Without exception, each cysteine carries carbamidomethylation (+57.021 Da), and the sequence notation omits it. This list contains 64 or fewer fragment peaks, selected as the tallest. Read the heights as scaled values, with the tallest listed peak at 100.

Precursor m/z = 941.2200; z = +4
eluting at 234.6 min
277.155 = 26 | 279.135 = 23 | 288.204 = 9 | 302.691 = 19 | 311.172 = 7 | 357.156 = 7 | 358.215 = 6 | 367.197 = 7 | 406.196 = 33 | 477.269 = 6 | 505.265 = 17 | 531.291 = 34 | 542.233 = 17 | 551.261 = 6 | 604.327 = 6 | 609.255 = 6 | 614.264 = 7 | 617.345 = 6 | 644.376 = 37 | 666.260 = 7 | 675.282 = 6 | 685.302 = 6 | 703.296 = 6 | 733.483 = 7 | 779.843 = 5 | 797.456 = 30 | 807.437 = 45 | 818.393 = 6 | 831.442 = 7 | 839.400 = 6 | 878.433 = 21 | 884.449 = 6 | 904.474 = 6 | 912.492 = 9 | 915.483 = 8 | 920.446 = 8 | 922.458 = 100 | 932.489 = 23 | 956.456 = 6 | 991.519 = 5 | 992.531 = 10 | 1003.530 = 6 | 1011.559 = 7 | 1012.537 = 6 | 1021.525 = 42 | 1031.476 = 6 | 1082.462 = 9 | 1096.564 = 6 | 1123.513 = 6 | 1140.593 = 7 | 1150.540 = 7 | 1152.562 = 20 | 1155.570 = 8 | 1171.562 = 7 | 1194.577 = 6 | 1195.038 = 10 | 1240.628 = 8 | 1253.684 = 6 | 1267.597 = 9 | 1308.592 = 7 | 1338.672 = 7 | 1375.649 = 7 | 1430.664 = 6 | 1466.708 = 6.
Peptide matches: {"YLEVVLNTLQQASQAQVDKSDYDMVDYLNELR picked at isotope +1": 0.80}
Observed mass: 3760.851 Da (M+1 peak)
Peak assignments: b2 at 277.155, y2 at 288.204, b3 at 406.196, a4 at 477.269, b4 at 505.265, y4 at 531.291, b5 at 604.327, y5 at 644.376, y6 at 807.437, b8-17 at 915.483, y7 at 922.458, y8-18 at 1003.530, y8 at 1021.525, y9 at 1152.562, y20^2+ at 1195.038, y10 at 1267.597, y11 at 1430.664

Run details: Taxonomy: Homo sapiens. Sample details: strain: OVISE; material: cultured cells; genotype: ARID1A mutant with tet-inducible wild-type ARID1A; treatment: vehicle (DMSO); time: 96 h; medium: RPMI 1640 with 10% fetal calf serum. Digestion was done with trypsin. Dissociation method: HCD.